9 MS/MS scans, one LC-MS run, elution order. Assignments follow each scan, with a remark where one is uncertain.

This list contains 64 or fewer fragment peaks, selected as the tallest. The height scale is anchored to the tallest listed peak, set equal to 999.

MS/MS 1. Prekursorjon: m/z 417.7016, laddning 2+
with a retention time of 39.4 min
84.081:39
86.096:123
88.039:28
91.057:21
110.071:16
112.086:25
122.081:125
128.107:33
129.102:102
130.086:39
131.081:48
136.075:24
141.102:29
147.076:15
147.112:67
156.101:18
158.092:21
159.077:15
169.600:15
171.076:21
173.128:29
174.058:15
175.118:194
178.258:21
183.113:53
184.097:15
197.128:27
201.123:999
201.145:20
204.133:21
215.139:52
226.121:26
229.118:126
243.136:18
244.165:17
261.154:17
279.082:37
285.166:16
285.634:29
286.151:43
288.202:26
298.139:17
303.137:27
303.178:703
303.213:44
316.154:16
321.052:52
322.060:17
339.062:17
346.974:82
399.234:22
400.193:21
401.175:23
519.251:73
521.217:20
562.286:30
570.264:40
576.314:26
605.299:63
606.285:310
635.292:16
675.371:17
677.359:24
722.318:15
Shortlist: unknown

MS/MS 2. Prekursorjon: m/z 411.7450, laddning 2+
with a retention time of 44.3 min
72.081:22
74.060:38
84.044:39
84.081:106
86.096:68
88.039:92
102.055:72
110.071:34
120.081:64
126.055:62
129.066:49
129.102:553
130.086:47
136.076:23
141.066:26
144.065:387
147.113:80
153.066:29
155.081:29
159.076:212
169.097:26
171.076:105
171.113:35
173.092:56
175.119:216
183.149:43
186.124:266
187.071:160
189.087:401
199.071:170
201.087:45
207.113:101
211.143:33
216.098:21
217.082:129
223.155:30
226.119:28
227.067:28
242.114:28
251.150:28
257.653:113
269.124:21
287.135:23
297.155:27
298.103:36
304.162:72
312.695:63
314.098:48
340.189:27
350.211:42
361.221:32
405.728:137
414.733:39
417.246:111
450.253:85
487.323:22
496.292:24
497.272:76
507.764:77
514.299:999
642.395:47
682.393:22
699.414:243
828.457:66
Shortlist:
#1 TPHIINK (75%)
#2 something unlisted (25%)
Assigned peaks: 147.11 [y1], 487.32 [y4], 312.70 [y5²⁺], 361.22 [y6²⁺], 129.10 [y1-H2O], 130.09 [y1-NH3], 74.06 [a1], 171.11 [a2], 84.08 [imm K-NH3], 86.10 [imm L/I], 110.07 [imm H]
Further peaks fit a co-eluting peptide: DTDAEGKPLER, charge 3, m/z 410.87; its peaks: 175.12 [y1], 217.08 [b2], 304.16 [y2], 417.25 [y3], 514.30 [y4], 642.40 [y5], 699.41 [y6], 828.46 [y7]

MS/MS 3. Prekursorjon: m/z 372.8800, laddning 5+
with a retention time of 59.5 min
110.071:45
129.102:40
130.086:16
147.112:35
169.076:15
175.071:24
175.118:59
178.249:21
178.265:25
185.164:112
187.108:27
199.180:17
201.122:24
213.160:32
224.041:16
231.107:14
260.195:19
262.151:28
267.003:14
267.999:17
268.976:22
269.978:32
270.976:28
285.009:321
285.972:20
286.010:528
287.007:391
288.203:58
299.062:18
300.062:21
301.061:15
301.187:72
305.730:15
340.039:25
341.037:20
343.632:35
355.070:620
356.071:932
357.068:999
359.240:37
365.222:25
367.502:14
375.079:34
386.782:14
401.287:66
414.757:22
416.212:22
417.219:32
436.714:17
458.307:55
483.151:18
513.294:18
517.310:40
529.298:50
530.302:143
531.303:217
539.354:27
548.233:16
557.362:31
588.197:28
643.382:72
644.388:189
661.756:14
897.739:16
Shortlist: unassigned

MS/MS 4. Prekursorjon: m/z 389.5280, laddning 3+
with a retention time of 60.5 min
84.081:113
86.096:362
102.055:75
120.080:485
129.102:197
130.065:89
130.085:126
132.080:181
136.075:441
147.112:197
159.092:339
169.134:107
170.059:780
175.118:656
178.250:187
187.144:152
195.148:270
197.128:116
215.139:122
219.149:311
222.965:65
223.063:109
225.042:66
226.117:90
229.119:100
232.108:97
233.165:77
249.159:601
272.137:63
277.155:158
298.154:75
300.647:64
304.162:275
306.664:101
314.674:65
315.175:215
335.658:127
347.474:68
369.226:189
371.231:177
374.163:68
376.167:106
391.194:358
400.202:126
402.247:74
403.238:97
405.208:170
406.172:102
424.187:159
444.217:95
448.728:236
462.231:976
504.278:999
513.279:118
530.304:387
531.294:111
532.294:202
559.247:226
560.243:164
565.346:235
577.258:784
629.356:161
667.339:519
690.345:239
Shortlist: none found

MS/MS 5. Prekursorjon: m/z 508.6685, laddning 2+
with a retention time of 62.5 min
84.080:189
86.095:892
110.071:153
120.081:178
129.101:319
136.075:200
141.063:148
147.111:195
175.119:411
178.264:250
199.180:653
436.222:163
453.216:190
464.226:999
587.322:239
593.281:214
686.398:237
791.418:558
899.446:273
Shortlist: none found

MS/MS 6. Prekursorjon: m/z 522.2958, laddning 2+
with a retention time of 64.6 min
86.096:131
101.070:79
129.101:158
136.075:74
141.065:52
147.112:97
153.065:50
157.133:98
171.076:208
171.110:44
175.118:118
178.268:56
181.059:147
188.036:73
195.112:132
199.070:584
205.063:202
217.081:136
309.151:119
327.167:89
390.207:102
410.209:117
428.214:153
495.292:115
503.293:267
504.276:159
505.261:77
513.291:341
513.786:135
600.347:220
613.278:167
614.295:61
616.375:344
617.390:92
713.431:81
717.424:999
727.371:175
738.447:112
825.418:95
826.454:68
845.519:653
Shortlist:
#1 SKDPLLSQR (75%)
#2 something unlisted (25%)
Assigned peaks: 175.12 [y1], 390.21 [y3], 503.29 [y4], 616.38 [y5], 713.43 [y6], 428.21 [b4], 410.21 [b4-H2O], 513.29 [parent-H2O²⁺], 513.79 [parent-NH3²⁺], 86.10 [imm L/I], 101.07 [imm Q]

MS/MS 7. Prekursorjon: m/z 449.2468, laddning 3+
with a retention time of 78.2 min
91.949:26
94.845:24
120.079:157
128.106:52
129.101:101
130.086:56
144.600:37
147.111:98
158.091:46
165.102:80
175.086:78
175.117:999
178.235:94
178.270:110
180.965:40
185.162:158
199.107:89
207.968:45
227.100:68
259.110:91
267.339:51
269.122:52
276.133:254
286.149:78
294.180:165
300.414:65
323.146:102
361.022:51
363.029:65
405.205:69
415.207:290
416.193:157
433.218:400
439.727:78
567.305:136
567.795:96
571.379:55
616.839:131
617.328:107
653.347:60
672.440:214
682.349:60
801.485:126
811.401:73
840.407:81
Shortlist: no confident match

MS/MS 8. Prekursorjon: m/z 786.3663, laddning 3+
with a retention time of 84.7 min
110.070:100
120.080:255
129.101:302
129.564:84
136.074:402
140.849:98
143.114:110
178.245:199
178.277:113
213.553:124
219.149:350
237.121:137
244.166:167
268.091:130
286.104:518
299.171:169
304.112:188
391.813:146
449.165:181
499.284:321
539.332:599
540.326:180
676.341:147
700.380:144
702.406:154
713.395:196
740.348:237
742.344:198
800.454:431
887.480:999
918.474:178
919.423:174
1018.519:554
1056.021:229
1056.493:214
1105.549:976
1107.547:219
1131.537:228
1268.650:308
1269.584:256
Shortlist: none found

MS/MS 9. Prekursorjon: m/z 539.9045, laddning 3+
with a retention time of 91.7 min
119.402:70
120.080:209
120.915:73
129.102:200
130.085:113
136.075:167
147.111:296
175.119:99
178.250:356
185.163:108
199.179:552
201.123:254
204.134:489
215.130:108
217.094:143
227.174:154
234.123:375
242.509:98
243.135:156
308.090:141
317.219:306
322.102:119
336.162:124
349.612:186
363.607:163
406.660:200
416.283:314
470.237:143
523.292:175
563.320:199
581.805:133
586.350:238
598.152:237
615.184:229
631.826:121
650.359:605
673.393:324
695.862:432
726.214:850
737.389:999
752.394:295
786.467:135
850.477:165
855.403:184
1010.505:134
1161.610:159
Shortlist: no confident match

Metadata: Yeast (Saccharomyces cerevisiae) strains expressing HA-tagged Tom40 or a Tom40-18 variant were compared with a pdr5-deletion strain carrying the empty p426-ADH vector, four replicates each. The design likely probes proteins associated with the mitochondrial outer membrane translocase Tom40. Digested with trypsin. The technique used to fragment the peptides was HCD.